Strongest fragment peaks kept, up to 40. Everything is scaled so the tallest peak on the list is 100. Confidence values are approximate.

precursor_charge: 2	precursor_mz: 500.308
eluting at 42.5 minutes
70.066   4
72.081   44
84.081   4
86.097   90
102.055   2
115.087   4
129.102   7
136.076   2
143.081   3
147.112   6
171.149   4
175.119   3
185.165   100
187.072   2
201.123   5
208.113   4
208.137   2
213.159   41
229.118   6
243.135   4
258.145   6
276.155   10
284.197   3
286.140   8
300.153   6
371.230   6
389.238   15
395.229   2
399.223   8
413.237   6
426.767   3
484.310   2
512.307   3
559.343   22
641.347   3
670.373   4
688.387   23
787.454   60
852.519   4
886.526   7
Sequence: LVVEGLLEK
Posterior probability: 0.99
Mods: none | Molecular formula: C46H82N10O14 | Monoisotopic mass: 998.6012 Da | Matched intensity: 93% | Backbone bonds with an ion: 7 of 8 | From protein: Nucleotide-diphosphate-sugar epimerase/NmrA family protein (RAM_15580, A0A9R0U8A6) | Protein's organism: Amycolatopsis mediterranei | Residues whose order the peaks leave open: G5-L6
What each peak is: immonium V = 72.081, immonium K-NH3 = 84.081, immonium L/I = 86.097, immonium E = 102.055, y1-H2O = 129.102, y1 = 147.112, a2 = 185.165, internal EG = 187.072, internal VE-CO = 201.123, b2 = 213.159, internal VE = 229.118, internal LE = 243.135, y2-H2O = 258.145, y2 = 276.155, internal GLL = 284.197, internal VEG = 286.140, internal EGL = 300.153, y3-H2O = 371.230, y3 = 389.238, internal VEGL = 399.223, internal EGLL = 413.237, y4-H2O = 484.310, y5 = 559.343, y6-H2O = 670.373, y6 = 688.387, y7 = 787.454, y8 = 886.526

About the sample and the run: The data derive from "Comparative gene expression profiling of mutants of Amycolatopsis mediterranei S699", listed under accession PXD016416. Species of origin: Amycolatopsis mediterranei S699. Conditions of this sample: material: cells. Protein cleavage by trypsin. Spectra from Q Exactive.